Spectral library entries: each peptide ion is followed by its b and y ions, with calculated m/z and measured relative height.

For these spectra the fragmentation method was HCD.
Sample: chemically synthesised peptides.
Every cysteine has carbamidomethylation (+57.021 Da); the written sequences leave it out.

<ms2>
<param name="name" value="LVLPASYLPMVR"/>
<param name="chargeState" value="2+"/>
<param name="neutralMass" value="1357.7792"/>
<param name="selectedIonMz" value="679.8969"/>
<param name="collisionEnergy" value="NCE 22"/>
<mz>1184.675 1146.634 1033.550 936.497 865.460 857.513 778.428 744.429 615.365 581.366 573.821 517.279 502.281 494.334 423.297 326.244 274.187 213.160 175.119</mz>
<intensity>0.01 0.05 0.48 0.03 0.06 0.02 0.04 0.02 0.03 0.02 0.53 1.00 0.09 0.02 0.01 0.21 0.01 0.30 0.01</intensity>
<ion>"b_11" "y_10" "y_9" "y_8" "y_7" "b_8" "y_6" "b_7" "y_5" "b_6" "y_10++" "y_9++" "y_4" "b_5" "b_4" "b_3" "y_2" "b_2" "y_1"</ion>
</ms2>

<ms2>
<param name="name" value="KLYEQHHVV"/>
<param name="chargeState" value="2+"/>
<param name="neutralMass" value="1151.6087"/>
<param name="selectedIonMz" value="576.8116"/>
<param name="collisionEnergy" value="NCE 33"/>
<mz>1024.521 936.469 911.437 799.410 748.374 518.272 491.272 468.738 456.222 405.250 354.214 242.186 118.086</mz>
<intensity>0.33 0.25 0.65 0.94 0.12 0.28 0.12 1.00 0.12 0.10 0.21 0.09 0.05</intensity>
<ion>"y_8" "b_7" "y_7" "b_6" "y_6" "b_8++" "y_4" "b_7++" "y_7++" "b_3" "y_3" "b_2" "y_1"</ion>
</ms2>

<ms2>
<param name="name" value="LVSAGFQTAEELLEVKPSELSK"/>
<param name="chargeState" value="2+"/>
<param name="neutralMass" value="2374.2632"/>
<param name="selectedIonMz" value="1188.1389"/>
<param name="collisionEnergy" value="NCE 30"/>
<mz>1800.959 1672.900 1571.853 1500.816 1371.773 1242.730 1133.547 1129.646 1082.063 1038.547 1016.562 1004.505 1003.028 974.517 900.983 887.520 875.462 788.451 703.377 660.356 575.319 476.271 428.250 347.229 300.192 234.145 213.160</mz>
<intensity>0.12 0.22 0.19 0.23 0.13 0.17 0.08 0.22 0.29 0.11 0.34 0.07 0.11 0.08 0.05 0.26 0.05 0.57 0.05 1.00 0.09 0.08 0.05 0.10 0.08 0.07 0.10</intensity>
<ion>"y_16" "y_15" "y_14" "y_13" "y_12" "y_11" "b_11" "y_10" "y_20++" "y_19++" "y_9" "b_10" "y_18++" "y_17++" "y_16++" "y_8" "b_9" "y_7" "b_7" "y_6" "b_6" "y_4" "b_5" "y_3" "b_3" "y_2" "b_2"</ion>
</ms2>

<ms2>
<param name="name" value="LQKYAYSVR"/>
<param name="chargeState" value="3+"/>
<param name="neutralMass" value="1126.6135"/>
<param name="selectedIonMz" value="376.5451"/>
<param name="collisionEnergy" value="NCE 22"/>
<mz>886.478 854.441 767.409 758.383 604.345 595.320 533.308 524.283 507.772 477.258 443.743 427.724 384.208 379.695 361.219 302.676 298.164 274.187 267.158 262.645 242.150 181.113 175.119 137.597</mz>
<intensity>0.01 0.01 0.01 0.21 0.09 0.17 0.04 0.43 0.37 0.01 0.59 0.01 0.05 0.02 1.00 0.07 0.01 0.14 0.02 0.16 0.15 0.06 0.10 0.01</intensity>
<ion>"y_7" "b_7" "b_6" "y_6" "b_5" "y_5" "b_4" "y_4" "y_8++" "b_8++" "y_7++" "b_7++" "b_6++" "y_6++" "y_3" "b_5++" "y_5++" "y_2" "b_4++" "y_4++" "b_2" "y_3++" "y_1" "y_2++"</ion>
</ms2>

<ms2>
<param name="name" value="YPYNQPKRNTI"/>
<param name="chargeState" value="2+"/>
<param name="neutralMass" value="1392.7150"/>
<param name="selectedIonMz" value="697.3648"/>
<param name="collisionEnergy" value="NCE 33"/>
<mz>1230.659 1133.606 970.543 856.500 728.441 666.288 631.817 631.389 615.833 581.294 567.307 538.230 503.294 485.775 424.187 261.123</mz>
<intensity>0.12 0.55 0.44 0.24 0.82 0.08 0.06 0.04 1.00 0.04 0.18 0.10 0.12 0.10 0.09 0.36</intensity>
<ion>"y_10" "y_9" "y_8" "y_7" "y_6" "b_5" "b_10++" "y_5" "y_10++" "b_9++" "y_9++" "b_4" "y_4" "y_8++" "b_3" "b_2"</ion>
</ms2>

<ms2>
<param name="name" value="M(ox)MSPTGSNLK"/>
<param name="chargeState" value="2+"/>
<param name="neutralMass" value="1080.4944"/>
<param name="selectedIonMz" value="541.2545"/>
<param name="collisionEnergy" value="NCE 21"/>
<mz>935.396 934.466 822.312 803.426 716.394 708.269 621.237 619.341 564.216 518.293 461.272 402.217 374.240 366.115 358.701 279.083 260.197 147.113</mz>
<intensity>0.04 0.06 0.01 0.78 1.00 0.01 0.01 0.04 0.02 0.09 0.02 0.05 0.02 0.55 0.05 0.87 0.01 0.05</intensity>
<ion>"b_9" "y_9" "b_8" "y_8" "y_7" "b_7" "b_6" "y_6" "b_5" "y_5" "y_4" "y_8++" "y_3" "b_3" "y_7++" "b_2" "y_2" "y_1"</ion>
</ms2>

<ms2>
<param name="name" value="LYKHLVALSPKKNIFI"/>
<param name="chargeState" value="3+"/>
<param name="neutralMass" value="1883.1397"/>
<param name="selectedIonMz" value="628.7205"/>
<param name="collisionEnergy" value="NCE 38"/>
<mz>1229.762 1130.693 1059.656 1025.614 946.572 938.582 859.540 825.498 803.496 762.487 754.461 746.954 689.932 655.393 634.392 542.309 513.311 473.790 469.795 430.274 413.253 405.250 377.734 328.200 279.170 277.155 132.102</mz>
<intensity>0.14 0.12 0.08 0.14 0.20 0.16 0.45 0.53 0.09 0.15 0.38 0.21 0.08 0.56 0.26 0.42 0.34 0.08 0.07 0.16 0.25 0.12 0.18 0.11 1.00 0.19 0.60</intensity>
<ion>"y_11" "y_10" "y_9" "b_9" "y_8" "b_8" "y_7" "b_7" "b_14++" "y_6" "b_6" "b_13++" "b_12++" "b_5" "y_5" "b_4" "b_9++" "y_8++" "b_8++" "y_7++" "b_7++" "b_3" "b_6++" "b_5++" "y_2" "b_2" "y_1"</ion>
</ms2>

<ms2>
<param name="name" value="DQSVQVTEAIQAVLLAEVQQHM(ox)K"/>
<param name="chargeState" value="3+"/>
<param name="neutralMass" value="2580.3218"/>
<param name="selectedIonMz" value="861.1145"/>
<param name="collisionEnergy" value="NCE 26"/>
<mz>1510.805 1382.746 1311.709 1212.641 1169.625 1126.109 1099.556 1076.575 1012.546 986.472 963.012 915.435 912.488 847.967 812.448 786.393 755.906 687.324 657.320 559.266 558.252 431.207 430.193 331.125 294.148 244.093 147.113</mz>
<intensity>0.10 0.04 0.06 0.16 0.44 0.22 0.13 0.97 0.59 0.19 1.00 0.11 0.17 0.21 0.14 0.10 0.07 0.06 0.12 0.04 0.10 0.06 0.10 0.28 0.03 0.54 0.02</intensity>
<ion>"y_13" "y_12" "y_11" "y_10" "y_21++" "y_20++" "y_9" "y_19++" "y_18++" "y_8" "y_17++" "y_7" "y_16++" "y_15++" "y_14++" "y_6" "y_13++" "y_5" "b_6" "y_4" "b_5" "y_3" "b_4" "b_3" "y_2" "b_2" "y_1"</ion>
</ms2>

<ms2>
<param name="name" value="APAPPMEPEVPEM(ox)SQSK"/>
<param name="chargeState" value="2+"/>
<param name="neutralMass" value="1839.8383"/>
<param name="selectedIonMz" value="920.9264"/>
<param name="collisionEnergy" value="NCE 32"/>
<mz>1672.756 1601.719 1504.666 1407.613 1276.573 1147.530 1019.487 921.435 920.418 836.881 822.366 801.363 752.837 725.313 694.323 596.271 574.269 565.280 449.235 434.240 362.203 337.187 240.134 234.145 169.097 147.113</mz>
<intensity>0.02 0.03 0.10 0.02 0.03 0.29 0.07 0.12 0.10 0.02 0.31 1.00 0.05 0.01 0.10 0.04 0.03 0.03 0.05 0.01 0.02 0.06 0.06 0.07 0.16 0.02</intensity>
<ion>"y_15" "y_14" "y_13" "y_12" "y_11" "y_10" "b_10" "y_8" "b_9" "y_15++" "y_7" "y_14++" "y_13++" "y_6" "b_7" "y_5" "y_10++" "b_6" "y_4" "b_5" "y_3" "b_4" "b_3" "y_2" "b_2" "y_1"</ion>
</ms2>

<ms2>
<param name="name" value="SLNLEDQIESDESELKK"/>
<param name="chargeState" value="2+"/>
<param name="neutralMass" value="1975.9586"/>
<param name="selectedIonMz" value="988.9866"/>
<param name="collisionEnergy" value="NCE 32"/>
<mz>1662.807 1549.723 1420.680 1305.653 1177.595 1064.511 1042.505 945.471 935.468 913.463 888.929 848.436 831.907 800.378 775.365 733.409 710.844 672.320 653.330 604.366 557.293 517.334 428.250 388.292 315.166 275.208 201.123 147.113</mz>
<intensity>0.10 0.42 0.53 0.21 0.45 0.78 0.01 0.02 0.46 0.08 0.14 0.15 0.09 0.09 0.06 0.26 0.05 0.12 0.04 0.23 0.13 0.09 0.27 0.20 1.00 0.22 0.42 0.11</intensity>
<ion>"y_14" "y_13" "y_12" "y_11" "y_10" "y_9" "b_9" "y_16++" "y_8" "b_8" "y_15++" "y_7" "y_14++" "b_7" "y_13++" "y_6" "y_12++" "b_6" "y_11++" "y_5" "b_5" "y_4" "b_4" "y_3" "b_3" "y_2" "b_2" "y_1"</ion>
</ms2>

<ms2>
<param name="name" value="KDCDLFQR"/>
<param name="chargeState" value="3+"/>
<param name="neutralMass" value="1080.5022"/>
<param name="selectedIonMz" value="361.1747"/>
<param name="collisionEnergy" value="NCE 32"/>
<mz>678.357 563.330 519.187 450.246 404.160 339.682 303.178 244.129 225.627 175.119</mz>
<intensity>0.62 0.05 0.37 0.88 0.10 0.19 0.56 0.14 0.05 1.00</intensity>
<ion>"y_5" "y_4" "b_4" "y_3" "b_3" "y_5++" "y_2" "b_2" "y_3++" "y_1"</ion>
</ms2>